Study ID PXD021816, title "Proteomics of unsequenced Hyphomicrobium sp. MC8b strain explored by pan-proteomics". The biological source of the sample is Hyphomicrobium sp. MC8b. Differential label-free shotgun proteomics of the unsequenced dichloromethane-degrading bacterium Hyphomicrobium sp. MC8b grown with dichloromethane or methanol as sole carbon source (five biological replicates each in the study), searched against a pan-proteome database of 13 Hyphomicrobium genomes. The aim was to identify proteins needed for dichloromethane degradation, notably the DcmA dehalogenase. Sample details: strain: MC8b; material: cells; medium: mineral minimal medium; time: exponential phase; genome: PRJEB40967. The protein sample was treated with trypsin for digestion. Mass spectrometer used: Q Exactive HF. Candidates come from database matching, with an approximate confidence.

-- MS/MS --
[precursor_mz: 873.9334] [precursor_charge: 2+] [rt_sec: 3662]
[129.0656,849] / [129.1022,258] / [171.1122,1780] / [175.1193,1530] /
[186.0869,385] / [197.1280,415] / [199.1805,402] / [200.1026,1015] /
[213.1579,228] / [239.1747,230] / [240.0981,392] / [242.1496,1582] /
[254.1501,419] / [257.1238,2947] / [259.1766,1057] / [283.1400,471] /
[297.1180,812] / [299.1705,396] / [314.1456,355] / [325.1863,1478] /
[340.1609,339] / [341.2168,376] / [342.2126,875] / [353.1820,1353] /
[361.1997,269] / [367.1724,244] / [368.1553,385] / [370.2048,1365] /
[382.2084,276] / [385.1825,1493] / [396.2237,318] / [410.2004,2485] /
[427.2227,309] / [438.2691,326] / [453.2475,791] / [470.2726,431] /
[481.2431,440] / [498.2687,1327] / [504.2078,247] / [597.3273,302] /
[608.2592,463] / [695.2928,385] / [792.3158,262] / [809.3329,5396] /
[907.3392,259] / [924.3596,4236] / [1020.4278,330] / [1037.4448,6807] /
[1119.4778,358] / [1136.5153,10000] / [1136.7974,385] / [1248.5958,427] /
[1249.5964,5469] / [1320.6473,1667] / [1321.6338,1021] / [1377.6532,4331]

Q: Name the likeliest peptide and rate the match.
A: IGAQGAIVIDNSSC(cam)WR
ID confidence: 99%
Close rivals: none close

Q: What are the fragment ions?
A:
ion	m/z
int. GA	129.0656
b(2)	171.1122
y(1)	175.1193
int. QG	186.0869
int. AQ	200.1026
int. IV	213.1579
b(3)	242.1496
int. GAQ	257.1238
int. GAQG	314.1456
int. GAIV	341.2168
a(4)	342.2126
b(4)-NH3	353.1820
y(2)	361.1997
b(4)	370.2048
b(5)-NH3	410.2004
a(6)	470.2726
b(6)-NH3	481.2431
b(6)	498.2687
y(3)-NH3	504.2078
y(4)	608.2592
y(5)	695.2928
y(6)-NH3	792.3158
y(6)	809.3329
y(7)-NH3	907.3392
y(7)	924.3596
y(8)-NH3	1020.4278
y(8)	1037.4448
y(9)-NH3	1119.4778
y(9)	1136.5153
y(10)	1249.5964
y(11)	1320.6473
y(12)	1377.6532

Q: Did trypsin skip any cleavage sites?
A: None were missed.